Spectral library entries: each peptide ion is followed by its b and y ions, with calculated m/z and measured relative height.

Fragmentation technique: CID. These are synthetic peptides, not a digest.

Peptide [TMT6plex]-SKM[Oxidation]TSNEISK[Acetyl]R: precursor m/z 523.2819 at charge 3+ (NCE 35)
173.116 1 y2++
175.119 9 y1
216.632 2 y3++
273.174 3 y4++
296.670 14 b3++
317.202 3 b1
337.695 3 y5++
345.224 16 y2
347.194 18 b4++
390.710 27 b5++
394.717 12 y6++
432.257 97 y3
438.233 24 y7++
445.297 38 b2
447.731 29 b6++
488.757 21 y8++
512.253 100 b7++
545.341 86 y4
562.274 19 y9++
568.795 46 b8++
592.333 11 b3
612.311 9 b9++
626.322 3 y10++
674.383 42 y5
693.380 10 b4
697.363 7 b10++
780.412 13 b5
788.426 64 y6
875.458 19 y7
894.455 1 b6
976.506 4 y8

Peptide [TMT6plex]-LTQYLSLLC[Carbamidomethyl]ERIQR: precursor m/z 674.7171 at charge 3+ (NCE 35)
303.178 5 y2
343.254 18 b1
351.206 3 y5++
416.262 12 y3
431.222 3 y6++
444.302 6 b2
487.764 3 y7++
544.306 8 y8++
572.363 41 y4
587.822 5 y9++
644.364 67 y10++
725.895 8 y11++
735.424 42 b4
789.925 12 y12++
803.945 27 b11++
840.448 56 y13++
848.508 14 b5
860.487 9 b12++
861.436 18 y6
924.516 100 b13++
935.540 65 b6
974.520 3 y7
1048.624 11 b7
1161.708 6 b8
1450.783 6 y11

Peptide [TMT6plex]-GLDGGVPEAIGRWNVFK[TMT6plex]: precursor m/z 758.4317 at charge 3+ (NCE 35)
287.192 1 b1
376.276 6 y1
400.276 4 b2
515.303 49 b3
523.344 10 y2
568.332 2 y7++
572.324 2 b4
622.413 6 y3
624.874 2 y8++
629.346 4 b5
660.393 34 y9++
676.380 10 b12++
724.914 1 y10++
728.414 18 b6
736.456 13 y4
773.441 19 y11++
822.975 2 y12++
826.441 2 b14++
875.976 4 b15++
879.996 100 y14++
922.535 7 y5
937.510 10 y15++
949.510 7 b16++
954.509 11 b8
994.052 1 y16++
1025.547 2 b9
1138.631 2 b10

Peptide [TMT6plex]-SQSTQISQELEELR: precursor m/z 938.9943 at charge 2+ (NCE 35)
288.203 30 y2
317.202 16 b1
417.246 33 y3
445.261 28 b2
458.740 3 y7++
502.256 2 y8++
532.293 26 b3
546.288 13 y4
633.341 27 b4
659.372 62 y5
716.868 4 y12++
761.399 100 b5
780.897 1 y13++
788.415 18 y6
874.483 99 b6
916.473 18 y7
961.515 27 b7
1003.505 89 y8
1089.574 24 b8
1116.589 44 y9
1218.616 61 b9
1244.648 27 y10
1331.700 23 b10
1345.696 31 y11
1432.728 41 y12
1460.743 38 b11
1560.786 20 y13
1589.786 54 b12
1702.870 26 b13

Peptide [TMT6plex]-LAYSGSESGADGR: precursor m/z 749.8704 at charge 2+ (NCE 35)
232.140 36 y2
343.254 22 b1
347.167 1 y3
414.291 24 b2
475.226 3 y5
562.258 27 y6
577.355 20 b3
578.747 4 y12++
664.387 14 b4
691.301 3 y7
721.408 5 b5
778.333 3 y8
808.440 7 b6
835.354 12 y9
922.386 22 y10
937.483 28 b7
1024.515 8 b8
1081.536 5 b9
1085.449 26 y11
1152.573 8 b10
1156.487 34 y12
1267.600 100 b11
1324.622 5 b12

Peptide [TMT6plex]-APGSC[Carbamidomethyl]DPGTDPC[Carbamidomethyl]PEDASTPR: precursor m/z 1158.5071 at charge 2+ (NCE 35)
531.289 14 y5
646.315 3 y6
702.344 2 b5
817.371 80 b6
872.411 4 y8
887.854 3 y16++
1008.407 9 y19++
1072.493 2 b9
1129.494 100 y10
1187.520 57 b10
1244.521 2 y11
1444.603 2 b12
1499.643 62 y14
1670.699 1 b14
1785.726 6 b15

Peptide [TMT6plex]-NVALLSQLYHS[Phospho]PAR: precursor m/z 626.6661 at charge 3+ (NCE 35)
246.156 2 y2
255.607 3 y4++
324.137 12 y5++
343.209 71 y3
344.213 18 b1
405.668 42 y6++
443.282 22 b2
462.210 17 y7++
510.207 28 y4
514.319 100 b3
526.240 10 y8++
569.756 27 y9++
627.403 23 b4
647.266 23 y5
682.840 8 y11++
684.896 44 b10++
718.358 8 y12++
740.487 76 b5
767.893 20 y13++
768.395 61 b11++
810.329 49 y6
816.921 6 b12++
827.519 23 b6
852.440 68 b13++
923.414 16 y7
955.577 29 b7
1051.472 4 y8
1068.661 19 b8
1138.504 7 y9
1231.725 17 b9

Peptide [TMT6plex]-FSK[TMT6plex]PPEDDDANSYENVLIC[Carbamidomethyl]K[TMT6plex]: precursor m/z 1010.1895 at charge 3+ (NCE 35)
376.276 13 y1
377.239 4 b1
411.268 8 b3++
459.794 3 b4++
464.271 2 b2
536.306 41 y2
572.842 9 b6++
630.355 60 b7++
649.390 41 y3
687.869 56 b8++
745.382 88 b9++
762.474 72 y4
780.901 11 b10++
821.529 25 b3
827.919 2 y12++
837.922 26 b11++
861.543 13 y5
881.438 23 b12++
942.946 1 y14++
962.970 19 b13++
975.586 24 y6
1027.491 22 b14++
1055.994 2 y16++
1084.513 71 b15++
1104.628 41 y7
1134.047 100 b16++
1144.677 4 b6
1190.589 55 b17++
1247.131 32 b18++
1259.704 6 b7
1267.692 13 y8
1283.149 4 y18++
1326.665 19 y19++
1354.724 11 y9
1374.731 3 b8
1468.767 3 y10
1489.757 5 b9
1539.804 20 y11
1560.795 3 b10
1654.831 9 y12
1674.838 5 b11
1769.858 12 y13
1884.885 2 y14

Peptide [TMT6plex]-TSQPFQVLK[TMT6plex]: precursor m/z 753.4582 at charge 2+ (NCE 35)
331.218 11 b1
376.276 33 y1
418.250 14 b2
480.808 1 y6++
489.360 27 y2
546.308 54 b3
588.428 16 y3
643.361 2 b4
716.487 12 y4
790.430 8 b5
863.555 7 y5
918.488 19 b6
960.608 100 y6
1017.557 26 b7
1088.667 6 y7
1130.641 25 b8
1175.699 20 y8

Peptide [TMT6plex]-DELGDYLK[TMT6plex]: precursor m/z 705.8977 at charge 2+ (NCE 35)
345.197 20 b1
376.276 21 y1
474.240 26 b2
489.360 10 y2
587.324 16 b3
644.345 6 b4
652.423 98 y3
759.372 100 b5
767.450 6 y4
824.472 23 y5
922.436 12 b6
937.556 21 y6
1035.520 15 b7
1066.598 13 y7

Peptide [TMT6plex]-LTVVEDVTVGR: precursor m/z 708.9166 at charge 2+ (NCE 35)
232.140 1 y2
331.209 2 y3
343.254 17 b1
432.257 4 y4
444.302 13 b2
487.269 2 y9++
531.325 100 y5
543.370 21 b3
642.439 17 b4
646.352 16 y6
771.481 17 b5
775.394 9 y7
874.463 16 y8
886.508 87 b6
973.531 12 y9
985.577 9 b7
1074.579 35 y10
1086.624 6 b8
1185.693 1 b9
1242.714 5 b10

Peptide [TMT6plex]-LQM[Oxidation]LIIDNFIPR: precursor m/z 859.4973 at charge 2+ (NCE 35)
646.367 100 y5
874.478 8 y7
1072.627 50 b7
1446.823 8 b10